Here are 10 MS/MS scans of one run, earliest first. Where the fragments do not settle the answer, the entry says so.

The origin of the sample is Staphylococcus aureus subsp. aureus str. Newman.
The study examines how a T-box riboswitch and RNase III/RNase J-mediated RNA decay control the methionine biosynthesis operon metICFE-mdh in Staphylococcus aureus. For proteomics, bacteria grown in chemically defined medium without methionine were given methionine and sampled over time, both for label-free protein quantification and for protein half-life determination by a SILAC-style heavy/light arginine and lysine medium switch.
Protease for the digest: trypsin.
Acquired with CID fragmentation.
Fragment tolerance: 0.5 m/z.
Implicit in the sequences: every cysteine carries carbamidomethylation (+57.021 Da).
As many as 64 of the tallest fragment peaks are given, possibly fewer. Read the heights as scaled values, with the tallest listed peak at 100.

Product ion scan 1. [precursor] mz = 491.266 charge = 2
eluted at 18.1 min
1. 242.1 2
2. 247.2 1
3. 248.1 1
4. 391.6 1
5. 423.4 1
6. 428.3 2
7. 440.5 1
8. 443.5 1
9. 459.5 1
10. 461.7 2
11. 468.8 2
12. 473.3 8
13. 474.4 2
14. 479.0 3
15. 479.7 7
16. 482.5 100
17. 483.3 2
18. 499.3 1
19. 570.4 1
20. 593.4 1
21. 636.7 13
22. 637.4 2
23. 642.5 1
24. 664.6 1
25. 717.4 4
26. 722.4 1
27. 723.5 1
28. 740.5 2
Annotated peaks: y(2) 242.1; p-H2O++ 482.5; b(4) 483.3; y(7) 717.4
Rank 1: QK(+8)FAAADGR(+10) (0.80) / anything else (0.20)

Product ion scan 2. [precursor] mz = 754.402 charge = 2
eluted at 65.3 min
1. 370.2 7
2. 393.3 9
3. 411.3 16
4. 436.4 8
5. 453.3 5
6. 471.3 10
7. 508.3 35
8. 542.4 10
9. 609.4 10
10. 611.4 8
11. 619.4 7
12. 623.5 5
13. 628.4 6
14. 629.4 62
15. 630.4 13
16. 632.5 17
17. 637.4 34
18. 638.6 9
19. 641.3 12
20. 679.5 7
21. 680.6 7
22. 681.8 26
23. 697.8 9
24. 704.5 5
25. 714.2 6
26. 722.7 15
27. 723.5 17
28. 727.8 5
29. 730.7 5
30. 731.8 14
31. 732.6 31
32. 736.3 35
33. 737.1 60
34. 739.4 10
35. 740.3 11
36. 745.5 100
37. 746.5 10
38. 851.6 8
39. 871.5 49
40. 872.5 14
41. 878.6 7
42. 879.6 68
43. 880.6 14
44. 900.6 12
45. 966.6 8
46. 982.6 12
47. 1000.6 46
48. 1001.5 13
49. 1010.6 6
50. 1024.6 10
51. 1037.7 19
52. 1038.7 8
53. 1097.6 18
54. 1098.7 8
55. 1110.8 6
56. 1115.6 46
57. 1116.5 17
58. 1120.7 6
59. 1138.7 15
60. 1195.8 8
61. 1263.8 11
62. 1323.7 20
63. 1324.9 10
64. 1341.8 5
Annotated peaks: y(3) 370.2; b(3) 393.3; y(8)++ 436.4; y(4)-H2O 453.3; y(4) 471.3; b(4) 508.3; y(5) 542.4; a(5) 609.4; y(6)-H2O 611.4; b(5)-H2O 619.4; y(6) 629.4; y(6) iso1 630.4; y(11)-H2O++ 632.5; b(5) 637.4; b(5) iso1 638.6; y(11)++ 641.3; p-H2O++ 745.5; y(8) 871.5; y(8) iso1 872.5; b(7) 879.6; b(7) iso1 880.6; b(8) 966.6; y(9) 1000.6; y(9) iso1 1001.5; b(9) 1037.7; b(9) iso1 1038.7; y(10)-H2O 1097.6; y(10)-H2O iso1 1098.7; y(10) 1115.6; y(10) iso1 1116.5; b(10)-H2O 1120.7; b(10) 1138.7; b(11) 1195.8; b(12) 1323.7; b(12) iso1 1324.9
Rank 1: LLR(+10)DELESATGQR(+10) (0.99)

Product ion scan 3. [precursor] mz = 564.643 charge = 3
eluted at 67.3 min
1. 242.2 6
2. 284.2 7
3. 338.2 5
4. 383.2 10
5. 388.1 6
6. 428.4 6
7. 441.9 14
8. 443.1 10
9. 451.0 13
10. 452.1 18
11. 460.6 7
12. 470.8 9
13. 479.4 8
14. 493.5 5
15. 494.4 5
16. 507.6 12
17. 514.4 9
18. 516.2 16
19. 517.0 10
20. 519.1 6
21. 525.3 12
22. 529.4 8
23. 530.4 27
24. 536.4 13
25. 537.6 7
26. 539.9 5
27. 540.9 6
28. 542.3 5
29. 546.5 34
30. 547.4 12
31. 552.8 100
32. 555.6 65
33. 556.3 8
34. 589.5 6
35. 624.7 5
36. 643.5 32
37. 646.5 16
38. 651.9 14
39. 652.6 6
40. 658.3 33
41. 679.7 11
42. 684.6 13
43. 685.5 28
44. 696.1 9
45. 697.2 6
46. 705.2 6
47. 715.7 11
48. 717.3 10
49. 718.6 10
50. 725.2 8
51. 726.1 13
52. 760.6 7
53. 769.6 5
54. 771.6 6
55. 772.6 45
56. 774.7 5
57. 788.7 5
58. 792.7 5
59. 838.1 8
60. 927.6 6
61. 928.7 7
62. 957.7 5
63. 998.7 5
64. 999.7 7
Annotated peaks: b(2) 242.2; y(2) 284.2; y(3) 383.2; y(7)-H2O++ 441.9; y(7)++ 451.0; b(8)-H2O++ 452.1; y(8)++ 479.4; b(9)++ 525.3; y(4) 530.4; b(5)-NH3 589.5; y(5) 643.5; b(11)-H2O++ 646.5; y(11)++ 658.3; b(12)-H2O++ 696.1; b(12)++ 705.2; y(12)++ 726.1; b(13)++ 769.6; y(6) 772.6; b(7) 792.7; y(8) 957.7
Rank 1: QIK(+8)VEEGQEIFVEK(+8) (0.99)
Organism: Staphylococcus aureus

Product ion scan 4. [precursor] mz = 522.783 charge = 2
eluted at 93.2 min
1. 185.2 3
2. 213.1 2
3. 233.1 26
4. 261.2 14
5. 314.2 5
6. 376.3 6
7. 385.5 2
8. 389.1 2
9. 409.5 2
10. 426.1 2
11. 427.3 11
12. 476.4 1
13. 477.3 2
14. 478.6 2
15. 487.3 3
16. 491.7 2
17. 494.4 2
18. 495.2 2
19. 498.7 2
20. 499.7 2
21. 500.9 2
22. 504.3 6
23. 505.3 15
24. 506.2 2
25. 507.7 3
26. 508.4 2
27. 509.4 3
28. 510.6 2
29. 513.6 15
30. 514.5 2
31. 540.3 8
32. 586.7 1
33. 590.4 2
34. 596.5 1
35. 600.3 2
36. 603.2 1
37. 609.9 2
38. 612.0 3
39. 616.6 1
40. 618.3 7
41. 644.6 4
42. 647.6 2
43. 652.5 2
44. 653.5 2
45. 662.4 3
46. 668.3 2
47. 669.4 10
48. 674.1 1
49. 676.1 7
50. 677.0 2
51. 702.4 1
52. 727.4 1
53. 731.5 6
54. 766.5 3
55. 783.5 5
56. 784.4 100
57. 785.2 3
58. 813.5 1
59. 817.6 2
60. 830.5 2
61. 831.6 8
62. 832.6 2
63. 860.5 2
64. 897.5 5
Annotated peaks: y(1) 185.2; a(2) 233.1; b(2) 261.2; y(2) 314.2; b(3) 376.3; y(3) 427.3; a(4) 477.3; b(4)-H2O 487.3; b(4) 505.3; b(4) iso1 506.2; p-H2O++ 513.6; y(4) 540.3; b(5) 618.3; y(5) 669.4; b(6) 731.5; y(6)-H2O 766.5; y(6) 784.4; b(7) 860.5; y(7) 897.5
Rank 1: FIDELIER(+10) (0.99)
Organism: Staphylococcus aureus

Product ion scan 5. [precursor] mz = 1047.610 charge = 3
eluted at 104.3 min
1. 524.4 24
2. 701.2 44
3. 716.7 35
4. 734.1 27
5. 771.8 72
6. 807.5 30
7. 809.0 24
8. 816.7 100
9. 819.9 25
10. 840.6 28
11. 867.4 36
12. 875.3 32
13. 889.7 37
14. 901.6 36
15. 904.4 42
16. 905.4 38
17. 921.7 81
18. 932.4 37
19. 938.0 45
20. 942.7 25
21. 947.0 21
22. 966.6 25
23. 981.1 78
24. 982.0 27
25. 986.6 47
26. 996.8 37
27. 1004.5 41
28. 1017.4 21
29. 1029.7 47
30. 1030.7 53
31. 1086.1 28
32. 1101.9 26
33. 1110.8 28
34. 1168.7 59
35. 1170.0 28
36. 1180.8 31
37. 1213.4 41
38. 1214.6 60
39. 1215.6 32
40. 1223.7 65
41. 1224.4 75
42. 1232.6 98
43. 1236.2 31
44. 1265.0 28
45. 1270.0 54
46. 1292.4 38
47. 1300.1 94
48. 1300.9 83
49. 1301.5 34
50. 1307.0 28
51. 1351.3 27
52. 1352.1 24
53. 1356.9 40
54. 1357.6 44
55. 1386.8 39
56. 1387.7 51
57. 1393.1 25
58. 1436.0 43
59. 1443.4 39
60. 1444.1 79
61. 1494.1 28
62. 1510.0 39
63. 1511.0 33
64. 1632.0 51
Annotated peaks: b(5)-H2O 524.4; b(18)+++ 701.2; y(6) 716.7; b(19)+++ 734.1; b(20)+++ 771.8; y(14)++ 816.7; y(22)+++ 867.4; b(23)+++ 901.6; b(8) or y(16)++ 921.7; y(8) 942.7; b(17)++ 986.6; y(19)-H2O++ 1101.9; y(19)++ 1110.8; y(20)++ 1168.7; y(10) 1170.0; b(21)++ 1213.4; y(21)++ 1232.6; b(22)++ 1270.0; y(11) 1307.0; b(23)++ 1351.3; y(23)++ 1356.9; b(24)++ 1386.8; y(12) 1436.0; b(25)++ 1443.4; b(26)++ 1494.1; b(13) 1510.0; b(13) iso1 1511.0; y(14) 1632.0
Rank 1: TVEVLK(+8)QDQNK(+8)PLPVEHQVLIIYALTK(+8) (0.99)
Organism: Staphylococcus aureus

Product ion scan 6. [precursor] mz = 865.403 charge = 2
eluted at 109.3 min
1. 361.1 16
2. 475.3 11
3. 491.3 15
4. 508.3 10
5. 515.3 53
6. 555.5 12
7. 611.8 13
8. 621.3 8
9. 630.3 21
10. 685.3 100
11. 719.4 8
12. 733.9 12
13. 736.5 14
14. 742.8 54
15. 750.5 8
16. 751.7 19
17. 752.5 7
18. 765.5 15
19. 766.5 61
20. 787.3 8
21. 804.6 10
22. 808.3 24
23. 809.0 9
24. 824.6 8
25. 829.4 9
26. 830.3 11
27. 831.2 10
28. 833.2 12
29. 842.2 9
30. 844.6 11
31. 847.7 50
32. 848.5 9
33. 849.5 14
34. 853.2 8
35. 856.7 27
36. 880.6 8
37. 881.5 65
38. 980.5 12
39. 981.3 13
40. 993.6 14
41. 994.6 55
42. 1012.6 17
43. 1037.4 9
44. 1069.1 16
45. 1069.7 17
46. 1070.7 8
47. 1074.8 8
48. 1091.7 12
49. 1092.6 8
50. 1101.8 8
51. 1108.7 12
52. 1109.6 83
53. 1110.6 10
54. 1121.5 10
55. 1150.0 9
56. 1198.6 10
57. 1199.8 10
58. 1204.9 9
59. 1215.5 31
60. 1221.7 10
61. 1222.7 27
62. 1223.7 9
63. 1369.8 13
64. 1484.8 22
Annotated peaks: b(3) 361.1; b(4)-NH3 491.3; b(4) 508.3; y(4) 515.3; y(9)++ 555.5; y(10)++ 611.8; b(5) 621.3; y(5) 630.3; y(11)++ 685.3; b(6)-NH3 719.4; b(6) 736.5; y(12)++ 742.8; y(6) 766.5; b(7) 849.5; p-H2O++ 856.7; y(7) 881.5; y(8) 994.6; y(9)-H2O 1091.7; y(9) 1109.6; y(9) iso1 1110.6; b(10)-NH3 1198.6; b(10) 1215.5; y(10) 1222.7; y(10) iso1 1223.7; y(11) 1369.8; y(12) 1484.8
Rank 1: NMDFLDIDK(+8)DMAQR(+10) (0.99)
Organism: Staphylococcus aureus

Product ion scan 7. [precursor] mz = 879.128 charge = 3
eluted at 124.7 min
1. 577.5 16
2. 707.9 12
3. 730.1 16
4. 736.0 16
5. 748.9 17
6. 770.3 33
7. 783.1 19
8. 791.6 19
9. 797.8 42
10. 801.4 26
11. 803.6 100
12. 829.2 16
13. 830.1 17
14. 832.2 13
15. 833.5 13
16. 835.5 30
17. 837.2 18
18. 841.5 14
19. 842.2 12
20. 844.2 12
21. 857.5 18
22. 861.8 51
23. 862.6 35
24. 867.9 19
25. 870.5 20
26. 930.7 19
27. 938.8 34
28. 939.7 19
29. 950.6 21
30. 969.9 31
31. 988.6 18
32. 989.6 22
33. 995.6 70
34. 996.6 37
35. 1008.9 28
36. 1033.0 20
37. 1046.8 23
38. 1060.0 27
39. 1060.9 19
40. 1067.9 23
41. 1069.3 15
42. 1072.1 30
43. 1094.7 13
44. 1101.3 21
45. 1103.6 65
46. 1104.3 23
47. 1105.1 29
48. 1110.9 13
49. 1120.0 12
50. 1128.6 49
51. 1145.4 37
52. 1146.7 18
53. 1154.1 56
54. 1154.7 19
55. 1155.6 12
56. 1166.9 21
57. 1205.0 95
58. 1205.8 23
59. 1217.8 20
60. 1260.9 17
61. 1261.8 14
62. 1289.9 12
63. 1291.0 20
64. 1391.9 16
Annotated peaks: -
Rank 1: none found

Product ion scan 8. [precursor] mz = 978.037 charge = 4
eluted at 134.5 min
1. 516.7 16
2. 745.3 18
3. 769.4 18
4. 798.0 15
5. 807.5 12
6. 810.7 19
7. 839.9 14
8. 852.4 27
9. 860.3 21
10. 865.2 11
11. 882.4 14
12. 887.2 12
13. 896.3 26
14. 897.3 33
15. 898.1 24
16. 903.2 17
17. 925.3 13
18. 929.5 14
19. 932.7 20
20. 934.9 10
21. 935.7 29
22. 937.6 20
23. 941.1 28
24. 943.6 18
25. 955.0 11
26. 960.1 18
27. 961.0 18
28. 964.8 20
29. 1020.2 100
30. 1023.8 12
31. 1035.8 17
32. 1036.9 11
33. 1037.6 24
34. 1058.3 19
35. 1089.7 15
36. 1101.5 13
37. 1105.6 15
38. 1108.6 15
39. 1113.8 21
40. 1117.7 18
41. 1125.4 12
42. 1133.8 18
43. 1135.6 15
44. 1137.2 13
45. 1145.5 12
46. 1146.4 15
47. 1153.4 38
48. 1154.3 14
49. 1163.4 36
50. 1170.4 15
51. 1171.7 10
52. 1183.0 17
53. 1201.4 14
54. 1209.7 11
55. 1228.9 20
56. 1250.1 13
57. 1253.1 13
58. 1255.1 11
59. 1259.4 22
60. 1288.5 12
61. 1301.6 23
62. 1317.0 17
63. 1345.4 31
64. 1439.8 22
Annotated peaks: y(8) 852.4; b(28)+++ or b(18)++ 897.3; b(19)++ 941.1; b(32)+++ 1020.2; y(10) 1037.6; y(11) 1108.6; b(23)++ 1153.4; b(24)++ 1209.7; b(25)++ 1259.4
Rank 1: VAVAGGIK(+8)PDTIK(+8)DIVAESPDLVIVGGGIANADDPVEAAK(+8) (0.75) / anything else (0.25)

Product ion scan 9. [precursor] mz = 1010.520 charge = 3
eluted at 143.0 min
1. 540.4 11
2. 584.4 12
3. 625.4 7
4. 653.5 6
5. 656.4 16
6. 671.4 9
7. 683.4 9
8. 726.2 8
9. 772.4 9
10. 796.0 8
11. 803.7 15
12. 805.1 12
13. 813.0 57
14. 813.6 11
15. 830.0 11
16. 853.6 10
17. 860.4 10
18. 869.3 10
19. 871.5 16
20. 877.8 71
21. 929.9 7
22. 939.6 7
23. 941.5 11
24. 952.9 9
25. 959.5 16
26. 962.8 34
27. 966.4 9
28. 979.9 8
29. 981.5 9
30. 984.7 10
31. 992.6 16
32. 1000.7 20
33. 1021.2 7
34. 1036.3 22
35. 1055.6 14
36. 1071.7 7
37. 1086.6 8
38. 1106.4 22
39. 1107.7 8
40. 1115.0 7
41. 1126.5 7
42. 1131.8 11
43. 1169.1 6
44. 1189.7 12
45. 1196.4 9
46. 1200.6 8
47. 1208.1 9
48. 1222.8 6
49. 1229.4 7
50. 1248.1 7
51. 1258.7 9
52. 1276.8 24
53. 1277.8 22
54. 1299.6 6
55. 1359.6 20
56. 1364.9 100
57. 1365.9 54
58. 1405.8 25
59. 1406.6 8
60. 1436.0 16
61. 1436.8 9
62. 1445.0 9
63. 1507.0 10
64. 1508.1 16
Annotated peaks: y(4) 540.4; y(5) 653.5; b(7)-H2O 656.4; y(14)++ 813.0; y(7) 853.6; b(9) 860.4; y(15)++ 877.8; b(10)-H2O 941.5; b(10) 959.5; y(17)++ 962.8; y(8) 1000.7; y(18)++ 1036.3; b(13)-H2O 1258.7; b(13) 1276.8; b(13) iso1 1277.8; y(11) 1299.6; b(26)++ 1359.6; b(14) 1405.8; b(14) iso1 1406.6
Rank 1: SGSIELSDAVFGIEPNNSVLFEAINLQR(+10) (0.90)
Organism: Staphylococcus aureus

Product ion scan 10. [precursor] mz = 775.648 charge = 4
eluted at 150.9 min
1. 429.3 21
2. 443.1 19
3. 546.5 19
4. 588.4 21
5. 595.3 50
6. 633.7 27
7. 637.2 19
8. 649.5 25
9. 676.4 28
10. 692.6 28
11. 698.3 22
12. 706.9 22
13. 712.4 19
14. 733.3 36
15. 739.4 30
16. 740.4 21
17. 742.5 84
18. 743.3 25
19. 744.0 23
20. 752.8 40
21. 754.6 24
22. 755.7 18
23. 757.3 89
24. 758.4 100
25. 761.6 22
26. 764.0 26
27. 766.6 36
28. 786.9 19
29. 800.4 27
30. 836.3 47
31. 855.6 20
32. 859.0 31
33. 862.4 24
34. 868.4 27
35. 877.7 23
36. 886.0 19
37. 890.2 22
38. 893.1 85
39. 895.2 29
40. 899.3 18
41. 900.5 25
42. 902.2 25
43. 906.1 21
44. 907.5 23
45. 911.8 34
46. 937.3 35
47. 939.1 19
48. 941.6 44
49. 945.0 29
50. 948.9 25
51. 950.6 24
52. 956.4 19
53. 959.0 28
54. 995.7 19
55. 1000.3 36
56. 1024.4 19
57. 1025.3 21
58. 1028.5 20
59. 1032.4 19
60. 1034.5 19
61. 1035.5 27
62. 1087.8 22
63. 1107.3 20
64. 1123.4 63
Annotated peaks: y(6) 595.3; b(8) 676.4; y(7) 742.5; b(9)-NH3 758.4; y(8) 855.6; b(18)-H2O++ 893.1; b(18)++ 902.2; b(19)++ 937.3; y(18)++ 950.6; y(19)++ 1000.3; b(22)++ 1087.8; b(23)++ 1123.4
Rank 1: GYAVGGGNVLNVVCDLTIAADNAIFGQTGPK(+8) (0.60) / anything else (0.40)